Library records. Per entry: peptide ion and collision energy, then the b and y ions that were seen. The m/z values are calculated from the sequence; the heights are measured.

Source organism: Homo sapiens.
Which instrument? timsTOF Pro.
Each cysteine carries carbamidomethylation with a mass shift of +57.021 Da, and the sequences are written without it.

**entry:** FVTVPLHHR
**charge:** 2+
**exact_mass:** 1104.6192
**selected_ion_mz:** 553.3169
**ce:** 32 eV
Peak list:
247.144   145 = b2+; 312.178   197 = y2+
348.192   236 = b3+; 449.237   86 = y3+
544.313   158 = b5+; 562.321   62 = y4+
659.374   999 = y5+; 758.442   195 = y6+
859.490   260 = y7+; 958.558   26 = y8+
$$$$

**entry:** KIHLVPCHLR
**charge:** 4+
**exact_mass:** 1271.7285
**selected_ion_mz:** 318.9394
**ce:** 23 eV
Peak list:
288.203   993 = y2+; 341.676   585 = y5++
379.245   381 = b3+; 425.262   999 = y3+
492.329   421 = b4+; 585.293   769 = y4+
682.345   539 = y5+; 848.481   66 = b7+
894.498   289 = y7+
$$$$

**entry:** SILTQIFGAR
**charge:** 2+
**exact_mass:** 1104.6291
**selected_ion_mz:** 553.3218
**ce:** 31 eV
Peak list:
201.123   405 = b2+; 303.178   380 = y3+
314.207   595 = b3+; 450.246   821 = y4+
543.314   165 = b5+; 563.330   999 = y5+
656.398   423 = b6+; 691.389   999 = y6+
792.436   999 = y7+; 905.520   564 = y8+
1018.604   282 = y9+
$$$$

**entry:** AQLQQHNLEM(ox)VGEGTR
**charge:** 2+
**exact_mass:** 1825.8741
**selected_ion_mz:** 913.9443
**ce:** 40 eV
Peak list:
200.103   428 = b2+; 333.188   555 = y3+
441.246   198 = b4+; 462.231   428 = y4+
519.252   539 = y5+; 569.304   389 = b5+
618.321   555 = y6+; 706.363   262 = b6+
765.356   999 = y7+; 820.406   452 = b7+
894.399   79 = y8+; 933.490   119 = b8+
1007.483   230 = y9+; 1062.533   301 = b9+
1121.526   230 = y10+; 1258.584   166 = y11+
1365.658   95 = b12+; 1386.643   182 = y12+
$$$$

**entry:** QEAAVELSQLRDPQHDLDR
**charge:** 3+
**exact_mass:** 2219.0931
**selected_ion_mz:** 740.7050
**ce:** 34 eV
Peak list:
258.108   445 = b2+; 329.146   855 = b3+
392.191   554 = y6++; 403.230   722 = y3+
440.717   999 = y7++; 518.257   132 = y4+
632.823   421 = y10++; 655.316   421 = y5+
740.369   614 = y12++; 741.378   722 = b7+
796.911   662 = y13++; 861.432   325 = y14++
880.427   951 = y7+; 910.966   999 = y15++
946.485   409 = y16++; 965.984   831 = b17++
982.003   530 = y17++; 995.454   554 = y8+
1046.525   650 = y18++
$$$$

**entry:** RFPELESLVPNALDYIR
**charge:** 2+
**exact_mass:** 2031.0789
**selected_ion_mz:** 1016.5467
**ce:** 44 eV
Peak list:
304.177   999 = b2+; 451.266   363 = y3+
530.272   726 = b4+; 643.356   402 = b5+
679.377   973 = y5+; 772.399   156 = b6+
859.431   571 = b7+; 864.457   726 = y7+
961.510   337 = y8+; 972.515   441 = b8+
1071.583   688 = b9+; 1168.636   337 = b10+
1173.663   960 = y10+; 1260.695   688 = y11+
$$$$

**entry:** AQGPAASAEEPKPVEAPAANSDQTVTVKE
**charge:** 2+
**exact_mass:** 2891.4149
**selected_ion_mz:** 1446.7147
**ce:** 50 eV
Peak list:
476.271   297 = y4+; 496.251   999 = b6+
804.446   702 = y7+; 912.406   797 = b10+
1120.548   419 = y10+
$$$$

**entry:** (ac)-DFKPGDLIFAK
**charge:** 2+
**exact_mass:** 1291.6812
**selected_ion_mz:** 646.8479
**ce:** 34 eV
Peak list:
218.150   283 = y2+; 305.113   63 = b2+
365.218   238 = y3+; 433.208   183 = b3+
478.302   158 = y4+; 530.261   205 = b4+
587.282   25 = b5+; 591.386   115 = y5+
702.309   203 = b6+; 706.413   215 = y6+
763.435   203 = y7+; 815.393   120 = b7+
860.488   999 = y8+; 928.477   98 = b8+
988.583   125 = y9+; 1146.583   133 = b10+
$$$$

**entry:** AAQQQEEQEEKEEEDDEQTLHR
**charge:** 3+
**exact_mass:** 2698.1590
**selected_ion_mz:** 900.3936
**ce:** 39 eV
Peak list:
271.140   518 = b3+; 312.178   312 = y2+
327.688   981 = y5++; 399.199   410 = b4+
425.262   232 = y3+; 449.723   999 = y7++
526.310   339 = y4+; 527.257   544 = b5+
636.279   455 = y10++; 654.368   294 = y5+
656.300   526 = b6+; 700.800   410 = y11++
714.815   571 = b12++; 764.847   553 = y12++
779.337   268 = b13++; 783.411   696 = y6+
785.342   205 = b7+; 829.369   571 = y13++
843.858   633 = b14++; 893.890   473 = y14++
898.438   437 = y7+; 901.372   571 = b15++
913.401   482 = b8+; 957.919   428 = y15++
958.885   678 = b16++; 1013.465   330 = y8+
1022.440   571 = y16++; 1042.444   214 = b9+
1086.962   535 = y17++; 1087.436   419 = b18++
1142.507   455 = y9+; 1150.991   642 = y18++
1171.486   437 = b10+; 1194.501   196 = b20++
1215.020   455 = y19++; 1263.031   508 = b21++
1279.050   571 = y20++; 1400.592   410 = y11+
1528.687   125 = y12+
$$$$

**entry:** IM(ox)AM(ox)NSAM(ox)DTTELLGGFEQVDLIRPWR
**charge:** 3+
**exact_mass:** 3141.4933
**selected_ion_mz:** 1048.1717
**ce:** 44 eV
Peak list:
261.127   555 = b2+; 332.164   721 = b3+
420.764   688 = y6++; 478.277   755 = y7++
479.199   899 = b4+; 591.841   477 = y9++
593.242   244 = b5+; 656.362   788 = y10++
680.274   111 = b6+; 751.311   555 = b7+
786.918   266 = y13++; 840.520   333 = y6+
843.460   733 = y14++; 898.347   300 = b8+
1015.047   688 = y17++; 1054.616   111 = y8+
1065.571   444 = y18++; 1123.084   999 = y19++
1196.602   122 = y20++; 1232.120   455 = y21++
1275.636   488 = y22++; 1406.176   533 = y24++
1441.694   344 = y25++
$$$$

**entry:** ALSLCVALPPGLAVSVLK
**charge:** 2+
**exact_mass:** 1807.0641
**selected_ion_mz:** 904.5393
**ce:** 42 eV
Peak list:
260.197   160 = y2+; 272.160   157 = b3+
359.265   249 = y3+; 385.245   198 = b4+
446.297   41 = y4+; 545.275   252 = b5+
545.366   198 = y5+; 616.403   109 = y6+
644.344   300 = b6+; 715.381   290 = b7+
786.508   174 = y8+; 828.465   201 = b8+
883.561   34 = y9+; 925.518   153 = b9+
980.614   999 = y10+; 1093.698   215 = y11+
1164.735   239 = y12+; 1192.676   89 = b12+
1263.803   82 = y13+; 1423.834   72 = y14+
$$$$

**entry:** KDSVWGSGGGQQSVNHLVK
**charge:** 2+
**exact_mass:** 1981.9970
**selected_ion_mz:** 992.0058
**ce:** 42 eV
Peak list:
430.230   946 = b4+; 610.367   841 = y5+
616.309   631 = b5+; 760.362   368 = b7+
817.384   859 = b8+; 1059.485   210 = b11+
1166.628   193 = y11+; 1187.544   824 = b12+
1223.649   999 = y12+; 1367.703   350 = y14+
$$$$

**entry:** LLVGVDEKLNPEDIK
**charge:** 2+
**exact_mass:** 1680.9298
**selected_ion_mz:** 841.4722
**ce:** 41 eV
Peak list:
227.175   386 = b2+; 260.197   349 = y2+
326.244   631 = b3+; 375.224   368 = y3+
383.265   735 = b4+; 482.334   669 = b5+
504.266   434 = y4+; 597.361   405 = b6+
601.319   792 = y5+; 715.362   999 = y6+
726.403   320 = b7+; 828.446   631 = y7+
854.498   104 = b8+; 956.541   254 = y8+
1081.625   302 = b10+; 1085.584   462 = y9+
1200.611   405 = y10+; 1356.701   481 = y12+
1422.747   94 = b13+; 1455.769   443 = y13+
$$$$

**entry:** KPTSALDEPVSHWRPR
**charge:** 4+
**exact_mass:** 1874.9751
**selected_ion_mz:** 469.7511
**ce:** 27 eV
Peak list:
226.155   437 = b2+; 272.172   270 = y2+
376.209   502 = y5++; 414.235   275 = b4+
419.725   459 = y6++; 428.273   464 = y3+
469.259   642 = y7++; 470.243   513 = b9++
485.272   999 = b5+; 517.786   513 = y8++
582.307   373 = y9++; 598.356   265 = b6+
614.352   362 = y4+; 639.821   529 = y10++
696.363   367 = y11++; 713.383   626 = b7+
751.411   189 = y5+; 825.921   146 = y14++
838.443   108 = y6+; 842.425   130 = b8+
937.511   221 = y7+
$$$$